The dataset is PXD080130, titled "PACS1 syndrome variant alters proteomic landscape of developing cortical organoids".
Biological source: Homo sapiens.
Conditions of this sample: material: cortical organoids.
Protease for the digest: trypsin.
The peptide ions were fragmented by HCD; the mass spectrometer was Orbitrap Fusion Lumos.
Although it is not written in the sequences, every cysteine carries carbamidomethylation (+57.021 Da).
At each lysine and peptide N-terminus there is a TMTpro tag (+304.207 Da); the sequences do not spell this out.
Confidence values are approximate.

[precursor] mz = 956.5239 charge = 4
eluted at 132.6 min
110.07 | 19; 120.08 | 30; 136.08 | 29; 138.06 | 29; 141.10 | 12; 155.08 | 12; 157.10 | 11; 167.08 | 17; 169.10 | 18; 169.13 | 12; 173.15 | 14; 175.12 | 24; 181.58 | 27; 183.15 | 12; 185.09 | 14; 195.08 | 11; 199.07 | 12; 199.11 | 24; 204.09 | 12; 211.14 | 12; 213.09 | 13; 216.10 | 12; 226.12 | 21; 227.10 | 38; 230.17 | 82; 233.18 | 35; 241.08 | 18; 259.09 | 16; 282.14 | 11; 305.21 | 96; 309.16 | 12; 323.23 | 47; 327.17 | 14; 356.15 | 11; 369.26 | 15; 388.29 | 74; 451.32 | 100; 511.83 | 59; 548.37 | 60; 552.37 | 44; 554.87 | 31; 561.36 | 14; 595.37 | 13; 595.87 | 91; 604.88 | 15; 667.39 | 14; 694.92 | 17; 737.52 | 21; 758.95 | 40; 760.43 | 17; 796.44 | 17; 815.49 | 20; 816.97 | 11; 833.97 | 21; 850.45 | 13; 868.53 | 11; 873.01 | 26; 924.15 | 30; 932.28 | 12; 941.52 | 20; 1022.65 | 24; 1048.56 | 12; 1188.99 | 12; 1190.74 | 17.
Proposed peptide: KLGDVS(+79.97)PTQIDVSQFGSFKEDTK
Chance of being right: 90%
Other contenders: KLGDVSPT(+79.97)QIDVSQFGSFKEDTK 5%
The fragments leave the site open.
PTMs: phosphorylation on S6 | Chemical formula: C143[13C]28H277N32[15N]8O54P | Calculated monoisotopic mass: 3822.0599 Da | Explained intensity: 45% | Taxon: Homo sapiens | Observed mass: 3822.066 Da | Stretches of unproven order: L2-D4, S6-I10, D11-V12, S13-Q14, G16-K19
Assigned peaks under the best match: 120.08 Imm-F | 305.21 intact tag | 309.16 PTQ-H2O internal | 327.17 PTQ internal | 369.26 b(1)²⁺ | 451.32 y(1) | 511.83 b(4)²⁺ | 552.37 y(2) | 561.36 b(5)²⁺ | 595.87 b(6)-H3PO4²⁺ | 667.39 y(3) | 694.92 b(8)-H3PO4²⁺ | 737.52 b(1) | 758.95 b(9)-H3PO4²⁺ | 760.43 y(8)²⁺ | 796.44 y(4) | 815.49 b(10)-H3PO4²⁺ | 833.97 y(9)²⁺ | 873.01 b(11)-H3PO4²⁺ | 941.52 y(11)²⁺ | 1022.65 b(4) | 1048.56 y(13)²⁺ | 1190.74 b(6)-H3PO4